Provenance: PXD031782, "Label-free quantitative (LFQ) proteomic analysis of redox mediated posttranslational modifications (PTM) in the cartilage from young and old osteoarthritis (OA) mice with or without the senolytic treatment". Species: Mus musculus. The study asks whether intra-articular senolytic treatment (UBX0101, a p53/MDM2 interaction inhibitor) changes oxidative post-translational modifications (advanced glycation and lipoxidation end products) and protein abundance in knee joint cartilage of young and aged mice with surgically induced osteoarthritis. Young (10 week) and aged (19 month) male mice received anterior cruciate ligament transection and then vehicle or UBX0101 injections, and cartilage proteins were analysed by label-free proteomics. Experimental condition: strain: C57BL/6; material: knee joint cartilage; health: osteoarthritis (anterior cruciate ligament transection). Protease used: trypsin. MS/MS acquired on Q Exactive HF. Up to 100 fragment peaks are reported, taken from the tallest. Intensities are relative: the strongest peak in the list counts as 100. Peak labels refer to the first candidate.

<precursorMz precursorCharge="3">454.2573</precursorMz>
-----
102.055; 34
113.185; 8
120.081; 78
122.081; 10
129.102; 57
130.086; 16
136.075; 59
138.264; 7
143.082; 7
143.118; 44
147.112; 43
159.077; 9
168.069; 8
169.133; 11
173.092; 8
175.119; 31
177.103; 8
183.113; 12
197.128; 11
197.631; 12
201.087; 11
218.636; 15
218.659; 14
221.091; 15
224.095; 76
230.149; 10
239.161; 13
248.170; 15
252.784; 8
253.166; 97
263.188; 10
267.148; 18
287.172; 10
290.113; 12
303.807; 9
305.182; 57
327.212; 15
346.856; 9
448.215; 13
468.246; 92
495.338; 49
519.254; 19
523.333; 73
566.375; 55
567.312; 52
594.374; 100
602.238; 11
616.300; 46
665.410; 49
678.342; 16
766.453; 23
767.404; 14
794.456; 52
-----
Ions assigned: {"y(1)": 147.11, "y(3)": 305.18, "y(4)": 468.25, "y(5)": 567.31, "y(7)": 767.40, "b(2)": 327.21, "b(4)": 523.33, "b(5)": 594.37, "b(6)": 665.41, "b(7)": 794.46, "y(1)-H2O": 129.10, "y(1)-NH3": 130.09, "y(2)-H2O": 230.15, "y(3)-H2O": 287.17, "y(6)-H2O": 678.34, "b(4)-H2O++": 253.17, "a(1)": 143.12, "a(4)": 495.34, "a(5)": 566.38, "a(7)": 766.45, "int AA": 143.08, "int GT": 159.08, "int PV-CO": 169.13, "int AE-CO": 173.09, "int PV": 197.13, "int AE": 201.09, "int YG": 221.09, "Imm-E": 102.06, "Imm-Y": 136.08}
Potential peptides:
1. (cam)-LRPVAAEVYGTK	leaning, 65%
Precursor neutral mass: 1359.750 Da